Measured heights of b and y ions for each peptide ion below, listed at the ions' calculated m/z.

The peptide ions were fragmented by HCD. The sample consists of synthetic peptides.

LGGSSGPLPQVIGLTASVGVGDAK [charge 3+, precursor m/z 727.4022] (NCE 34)
147.113 ; intensité 508 "y1"
171.113 ; intensité 275 "b2"
218.150 ; intensité 376 "y2"
228.134 ; intensité 369 "b3"
315.166 ; intensité 146 "b4"
333.177 ; intensité 144 "y3"
390.198 ; intensité 436 "y4"
489.267 ; intensité 265 "y5"
546.288 ; intensité 926 "y6"
556.273 ; intensité 98 "b7"
645.357 ; intensité 319 "y7"
669.357 ; intensité 406 "b8"
732.389 ; intensité 1000 "y8"
803.426 ; intensité 709 "y9"
894.468 ; intensité 685 "b10"
904.473 ; intensité 718 "y10"
993.536 ; intensité 637 "b11"
1074.579 ; intensité 646 "y12"
1106.620 ; intensité 125 "b12"
1163.642 ; intensité 322 "b13"
1187.663 ; intensité 178 "y13"

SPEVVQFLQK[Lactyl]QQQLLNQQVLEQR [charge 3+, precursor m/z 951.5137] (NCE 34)
175.119 ; intensité 470 "y1"
185.092 ; intensité 185 "b2"
303.178 ; intensité 609 "y2"
314.135 ; intensité 612 "b3"
413.203 ; intensité 576 "b4"
432.220 ; intensité 509 "y3"
512.271 ; intensité 354 "b5"
545.304 ; intensité 609 "y4"
614.832 ; intensité 62 "b10 2+"
640.330 ; intensité 242 "b6"
644.373 ; intensité 453 "y5"
772.431 ; intensité 338 "y6"
787.398 ; intensité 341 "b7"
806.920 ; intensité 68 "b13 2+"
863.462 ; intensité 49 "b14 2+"
900.483 ; intensité 581 "b8"
900.490 ; intensité 581 "y7"
1014.533 ; intensité 1000 "y8"
1028.541 ; intensité 196 "b9"
1127.617 ; intensité 854 "y9"
1228.657 ; intensité 171 "b10"
1240.701 ; intensité 415 "y10"
1356.716 ; intensité 84 "b11"
1368.759 ; intensité 218 "y11"
1496.818 ; intensité 118 "y12"
1624.877 ; intensité 70 "y13"

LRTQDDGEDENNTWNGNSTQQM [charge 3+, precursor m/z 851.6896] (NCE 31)
150.058 ; intensité 936 "y1"
186.124 ; intensité 218 "b3 2+"
250.153 ; intensité 30 "b4 2+"
270.192 ; intensité 168 "b2"
278.117 ; intensité 1000 "y2"
365.180 ; intensité 134 "b6 2+"
371.240 ; intensité 81 "b3"
393.691 ; intensité 78 "b7 2+"
406.175 ; intensité 116 "y3"
458.212 ; intensité 35 "b8 2+"
499.299 ; intensité 219 "b4"
515.725 ; intensité 69 "b9 2+"
594.255 ; intensité 14 "y5"
614.326 ; intensité 300 "b5"
694.290 ; intensité 253 "b12 2+"
708.298 ; intensité 59 "y6"
729.353 ; intensité 534 "b6"
744.813 ; intensité 640 "b13 2+"
786.374 ; intensité 196 "b7"
879.362 ; intensité 67 "y8"
915.417 ; intensité 774 "b8"
923.385 ; intensité 12 "b16 2+"
1030.444 ; intensité 573 "b9"
1065.442 ; intensité 53 "y9"
1074.447 ; intensité 59 "b19 2+"
1159.486 ; intensité 339 "b10"
1273.529 ; intensité 204 "b11"
1387.572 ; intensité 276 "b12"
1488.620 ; intensité 123 "b13"

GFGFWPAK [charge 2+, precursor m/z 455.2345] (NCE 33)
147.113 ; intensité 323 "y1"
205.097 ; intensité 284 "b2"
218.150 ; intensité 108 "y2"
262.119 ; intensité 194 "b3"
315.203 ; intensité 1000 "y3"
501.282 ; intensité 132 "y4"
705.372 ; intensité 312 "y6"

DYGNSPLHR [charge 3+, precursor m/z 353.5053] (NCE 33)
156.593 ; intensité 34 "y2 2+"
175.119 ; intensité 618 "y1"
213.135 ; intensité 23 "y3 2+"
261.661 ; intensité 441 "y4 2+"
279.098 ; intensité 33 "b2"
305.177 ; intensité 151 "y5 2+"
312.178 ; intensité 714 "y2"
336.119 ; intensité 5 "b3"
362.198 ; intensité 12 "y6 2+"
390.709 ; intensité 23 "y7 2+"
425.262 ; intensité 606 "y3"
450.162 ; intensité 3 "b4"
522.315 ; intensité 1000 "y4"
537.194 ; intensité 7 "b5"
609.347 ; intensité 344 "y5"
723.390 ; intensité 29 "y6"
780.411 ; intensité 43 "y7"

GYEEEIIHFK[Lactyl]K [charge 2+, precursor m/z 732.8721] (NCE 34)
147.113 ; intensité 348 "y1"
221.092 ; intensité 862 "b2"
347.229 ; intensité 499 "y2"
350.135 ; intensité 211 "b3"
494.297 ; intensité 598 "y3"
608.220 ; intensité 161 "b5"
622.830 ; intensité 129 "y9 2+"
631.356 ; intensité 1000 "y4"
721.304 ; intensité 103 "b6"
744.440 ; intensité 596 "y5"
834.388 ; intensité 73 "b7"
857.524 ; intensité 457 "y6"
971.447 ; intensité 71 "b8"
986.567 ; intensité 444 "y7"
1115.609 ; intensité 441 "y8"
1118.515 ; intensité 125 "b9"
1244.652 ; intensité 246 "y9"
1318.631 ; intensité 92 "b10"

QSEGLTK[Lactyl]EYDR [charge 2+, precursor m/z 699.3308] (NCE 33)
175.119 ; intensité 407 "y1"
216.098 ; intensité 102 "b2"
290.146 ; intensité 108 "y2"
345.140 ; intensité 45 "b3"
391.688 ; intensité 45 "y5 2+"
442.211 ; intensité 88 "y6 2+"
453.209 ; intensité 213 "y3"
582.252 ; intensité 388 "y4"
782.368 ; intensité 453 "y5"
883.416 ; intensité 1000 "y6"
996.500 ; intensité 140 "y7"
1053.521 ; intensité 511 "y8"
1182.564 ; intensité 364 "y9"
1269.596 ; intensité 251 "y10"

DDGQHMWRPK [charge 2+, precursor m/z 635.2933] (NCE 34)
147.113 ; intensité 119 "y1"
231.061 ; intensité 228 "b2"
244.166 ; intensité 351 "y2"
288.083 ; intensité 122 "b3"
400.267 ; intensité 315 "y3"
416.141 ; intensité 50 "b4"
427.726 ; intensité 704 "y6 2+"
513.714 ; intensité 169 "b8 2+"
520.266 ; intensité 699 "y8 2+"
553.200 ; intensité 362 "b5"
577.780 ; intensité 339 "y9 2+"
586.346 ; intensité 816 "y4"
684.241 ; intensité 277 "b6"
717.386 ; intensité 1000 "y5"
854.445 ; intensité 833 "y6"
870.320 ; intensité 73 "b7"
982.504 ; intensité 61 "y7"
1026.421 ; intensité 219 "b8"
1039.525 ; intensité 89 "y8"

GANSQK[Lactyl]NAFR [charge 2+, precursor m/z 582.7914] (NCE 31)
129.066 ; intensité 439 "b2"
175.119 ; intensité 1000 "y1"
243.109 ; intensité 122 "b3"
322.187 ; intensité 289 "y2"
330.141 ; intensité 314 "b4"
354.195 ; intensité 98 "y5 2+"
393.224 ; intensité 394 "y3"
418.225 ; intensité 32 "y6 2+"
422.201 ; intensité 24 "b8 2+"
507.267 ; intensité 529 "y4"
518.762 ; intensité 162 "y8 2+"
554.281 ; intensité 62 "y9 2+"
707.383 ; intensité 974 "y5"
772.358 ; intensité 93 "b7"
835.442 ; intensité 430 "y6"
922.474 ; intensité 804 "y7"
1036.517 ; intensité 127 "y8"

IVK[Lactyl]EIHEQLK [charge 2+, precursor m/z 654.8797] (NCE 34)
147.113 ; intensité 302 "y1"
213.160 ; intensité 189 "b2"
260.197 ; intensité 136 "y2"
384.224 ; intensité 25 "y6 2+"
388.255 ; intensité 89 "y3"
413.276 ; intensité 178 "b3"
461.256 ; intensité 119 "b7 2+"
517.298 ; intensité 188 "y4"
542.318 ; intensité 139 "b4"
548.803 ; intensité 594 "y8 2+"
598.338 ; intensité 394 "y9 2+"
654.357 ; intensité 493 "y5"
767.441 ; intensité 317 "y6"
792.461 ; intensité 45 "b6"
896.484 ; intensité 591 "y7"
921.504 ; intensité 69 "b7"
1049.563 ; intensité 132 "b8"
1096.600 ; intensité 1000 "y8"
1162.647 ; intensité 35 "b9"
1195.668 ; intensité 125 "y9"

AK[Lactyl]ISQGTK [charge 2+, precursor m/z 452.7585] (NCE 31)
147.113 ; intensité 251 "y1"
248.160 ; intensité 37 "y2"
272.160 ; intensité 436 "b2"
300.671 ; intensité 5 "b5 2+"
305.182 ; intensité 116 "y3"
329.182 ; intensité 21 "b6 2+"
385.245 ; intensité 29 "b3"
417.240 ; intensité 253 "y7 2+"
433.241 ; intensité 60 "y4"
520.273 ; intensité 460 "y5"
633.357 ; intensité 1000 "y6"
758.404 ; intensité 9 "b7"
833.473 ; intensité 55 "y7"